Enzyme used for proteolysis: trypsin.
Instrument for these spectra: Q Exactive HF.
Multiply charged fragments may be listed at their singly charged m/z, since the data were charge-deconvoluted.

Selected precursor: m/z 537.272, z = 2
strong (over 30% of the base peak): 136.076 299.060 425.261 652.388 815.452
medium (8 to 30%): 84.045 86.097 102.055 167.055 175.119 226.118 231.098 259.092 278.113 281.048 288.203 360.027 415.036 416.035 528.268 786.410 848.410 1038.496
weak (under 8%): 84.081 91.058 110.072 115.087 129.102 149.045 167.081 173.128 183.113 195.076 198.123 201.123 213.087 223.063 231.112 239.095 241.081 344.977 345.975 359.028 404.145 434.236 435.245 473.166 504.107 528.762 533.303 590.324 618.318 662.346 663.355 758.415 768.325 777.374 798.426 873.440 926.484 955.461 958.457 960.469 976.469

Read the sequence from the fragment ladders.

The neutral mass is 1072.529 Da for the 2+ precursor at m/z 537.272.

y ions read from the C-terminal end; the starting point is water plus a proton (19.018):
y1 175.119: +156.101 = R
y2 288.203: +113.084 = L/I
y3 425.261: +137.058 = H
y5 652.388: +227.127 = a mass that would fit A + R, or L/I + N, or Q + V
y6 815.452: +163.064 = Y
From the final y ion to the full peptide (MH+): 258.08 = a mass that would fit E + E

Partial sequence: [gap 258.08]Y[gap 227.127]HLR. L = Leu or Ile.

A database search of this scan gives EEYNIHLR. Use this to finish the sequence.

EE accounts for the 258.08 gap (calc. 258.085).
NI accounts for the 227.127 gap (calc. 227.127).
Peptide mass: 1072.530 Da (calculated).

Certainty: 99%
Assigned peaks: 84.045 [E-H2O immonium] | 86.097 [L/I immonium] | 102.055 [a1] | 110.072 [H immonium] | 136.076 [Y immonium] | 175.119 [y1] | 231.098 [a2] | 241.081 [b2-H2O] | 259.092 [b2] | 278.113 [int YN] | 288.203 [y2] | 404.145 [b3-H2O] | 425.261 [y3] | 528.268 [parent-H2O 2+] | 528.762 [parent-NH3 2+] | 652.388 [y5] | 768.325 [b6-H2O] | 798.426 [y6-NH3] | 815.452 [y6] | 926.484 [y7-H2O]